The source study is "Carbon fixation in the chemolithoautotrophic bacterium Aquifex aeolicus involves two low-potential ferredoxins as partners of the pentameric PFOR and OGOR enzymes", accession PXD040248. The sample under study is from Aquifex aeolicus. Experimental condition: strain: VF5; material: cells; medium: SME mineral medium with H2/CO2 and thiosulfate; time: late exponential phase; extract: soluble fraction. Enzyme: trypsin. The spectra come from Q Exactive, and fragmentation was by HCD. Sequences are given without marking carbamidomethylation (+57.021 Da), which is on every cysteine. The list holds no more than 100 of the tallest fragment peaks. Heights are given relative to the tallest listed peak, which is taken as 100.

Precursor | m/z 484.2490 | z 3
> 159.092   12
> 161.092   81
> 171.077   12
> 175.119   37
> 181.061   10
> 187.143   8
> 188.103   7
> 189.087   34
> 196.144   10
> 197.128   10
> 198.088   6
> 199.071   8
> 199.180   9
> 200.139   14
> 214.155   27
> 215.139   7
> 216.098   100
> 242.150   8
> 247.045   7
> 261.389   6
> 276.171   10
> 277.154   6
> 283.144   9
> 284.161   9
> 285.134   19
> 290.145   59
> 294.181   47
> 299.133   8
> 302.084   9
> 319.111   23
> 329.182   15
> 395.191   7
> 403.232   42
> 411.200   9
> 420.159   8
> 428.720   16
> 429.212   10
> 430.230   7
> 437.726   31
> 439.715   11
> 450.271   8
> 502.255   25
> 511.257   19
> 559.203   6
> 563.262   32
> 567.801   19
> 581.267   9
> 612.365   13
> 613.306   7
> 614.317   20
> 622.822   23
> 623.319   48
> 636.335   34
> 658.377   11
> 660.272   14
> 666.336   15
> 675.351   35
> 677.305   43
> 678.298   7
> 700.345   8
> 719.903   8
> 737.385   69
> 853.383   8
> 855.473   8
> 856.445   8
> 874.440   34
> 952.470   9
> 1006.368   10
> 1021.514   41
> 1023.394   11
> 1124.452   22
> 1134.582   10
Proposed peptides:
1) TSQIFHTGEGVFK (very high)
PTMs: none
Monoisotopic mass: 1449.7252 Da
Error: -0.0 ppm
Cleavages seen: 10 of 12
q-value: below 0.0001
Source protein: Anthranilate synthase component II (trpG, O66825)
Location: 105-117
Order not fixed by the main ion series: G8-E9, F12-K13
Matched peaks:
y2 294.181
y3++ 197.128
y4 450.271
y6 636.335
y7 737.385
y8 874.440
y8++ 437.726
y9 1021.514
y9++ 511.257
y10 1134.582
y10++ 567.801
y12++ 675.351
b2 189.087
b4 430.230
y2-H2O 276.171
y2-NH3 277.154
y8-H2O++ 428.720
y8-NH3++ 429.212
y9-H2O++ 502.255
y11-H2O++ 622.822
y11-NH3++ 623.319
y12-H2O++ 666.336
b2-H2O 171.077
b3-H2O 299.133
a2 161.092
internal SQ-CO 188.103
internal SQ-H2O 198.088
internal QI-CO 214.155
internal SQ 216.098
internal QI 242.150
internal FH 285.134
internal SQI 329.182